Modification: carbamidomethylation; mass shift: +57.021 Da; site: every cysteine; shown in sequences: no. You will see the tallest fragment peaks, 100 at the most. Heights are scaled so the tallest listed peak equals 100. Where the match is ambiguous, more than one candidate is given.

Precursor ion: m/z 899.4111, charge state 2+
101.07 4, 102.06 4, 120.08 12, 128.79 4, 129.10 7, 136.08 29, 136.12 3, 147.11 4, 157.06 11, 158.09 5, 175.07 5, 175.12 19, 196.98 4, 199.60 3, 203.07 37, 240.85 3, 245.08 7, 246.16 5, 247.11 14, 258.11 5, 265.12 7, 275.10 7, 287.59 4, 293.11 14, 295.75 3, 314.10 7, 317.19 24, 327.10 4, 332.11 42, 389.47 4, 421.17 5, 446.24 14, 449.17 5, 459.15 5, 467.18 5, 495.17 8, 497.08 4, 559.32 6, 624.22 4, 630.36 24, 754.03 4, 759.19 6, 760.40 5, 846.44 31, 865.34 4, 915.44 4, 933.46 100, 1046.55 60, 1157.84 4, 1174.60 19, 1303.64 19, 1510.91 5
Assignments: 175.12 y1, 246.16 y2, 317.19 y3, 446.24 y4, 559.32 y5, 630.36 y6, 846.44 y8, 933.46 y9, 1046.55 y10, 1174.60 y11, 1303.64 y12, 203.07 b2, 332.11 b3, 495.17 b4, 624.22 b5, 158.09 y1-NH3, 314.10 b3-H2O, 175.07 a2, 467.18 a4, 245.08 int. DE, 265.12 int. EY-CO, 275.10 int. EY-H2O, 293.11 int. EY, 421.17 int. YEQ, 101.07 Q immonium, 102.06 E immonium, 136.08 Y immonium
Call: SDEYEQLSSEALEAAR - confident, 99%
Modified residues: none
Formula: C74H116N20O32
Precursor error: +0.7 ppm
Share of listed intensity explained: 80%
Neutral mass: 1796.808 Da

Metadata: Sample species: Homo sapiens. Which fragmentation method? HCD.